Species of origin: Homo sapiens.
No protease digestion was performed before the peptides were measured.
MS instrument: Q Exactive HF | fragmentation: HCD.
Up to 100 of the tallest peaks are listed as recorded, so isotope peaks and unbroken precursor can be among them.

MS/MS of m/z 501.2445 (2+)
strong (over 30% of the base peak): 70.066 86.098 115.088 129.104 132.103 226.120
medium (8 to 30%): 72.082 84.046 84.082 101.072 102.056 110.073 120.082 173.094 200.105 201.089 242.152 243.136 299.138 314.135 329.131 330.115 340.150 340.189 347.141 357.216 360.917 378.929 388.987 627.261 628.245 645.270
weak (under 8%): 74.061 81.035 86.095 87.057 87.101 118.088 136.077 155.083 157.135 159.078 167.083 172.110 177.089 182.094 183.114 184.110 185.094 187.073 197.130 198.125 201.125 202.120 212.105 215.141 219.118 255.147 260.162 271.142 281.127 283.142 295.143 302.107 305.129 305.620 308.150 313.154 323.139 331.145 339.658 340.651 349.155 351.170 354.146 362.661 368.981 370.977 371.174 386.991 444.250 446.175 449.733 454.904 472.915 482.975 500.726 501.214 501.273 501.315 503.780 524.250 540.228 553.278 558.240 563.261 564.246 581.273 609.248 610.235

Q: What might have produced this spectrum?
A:
1. QAM[Oxidation]PNSPQL (firm, 99%)

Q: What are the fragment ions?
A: 70.066 imm(P), 86.098 imm(L/I), 226.120 PQ internal, 132.103 y1, 330.115 b3-NH3, 340.189 y3-NH3, 101.072 a1, 357.216 y3, 299.138 PNS internal, 347.141 b3, 84.046 imm(Q-NH3), 627.261 b6-H2O, 243.136 y2-NH3, 242.152 y2-H2O, 329.131 b3-H2O, 645.270 b6, 628.245 b6-NH3, 200.105 b2, 281.127 PNS-H2O internal, 581.273 b6-CH4SO, 212.105 PN internal, 260.162 y2, 185.094 SP internal, 198.125 PQ-CO internal, 283.142 b3-CH4SO, 540.228 b5-H2O, 524.250 PNSPQ internal, 313.154 SPQ internal, 87.101 imm(L/I) iso1, 446.175 M[Oxidation]PNS internal, 167.083 SP-H2O internal, 87.057 imm(N), 295.143 SPQ-H2O internal, 182.094 b2-H2O, 184.110 PN-CO internal, 172.110 a2, 558.240 b5, 444.250 y4

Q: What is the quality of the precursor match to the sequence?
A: Theoretical m/z = 501.2397, thus error = +9.6 ppm.

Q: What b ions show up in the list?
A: b2, b3, b5 and b6.

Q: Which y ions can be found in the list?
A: y1, y2, y3 and y4.

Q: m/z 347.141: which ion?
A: For m/z 347.141, the assignment is b3: the first 3 residues (QAM), charge 1+.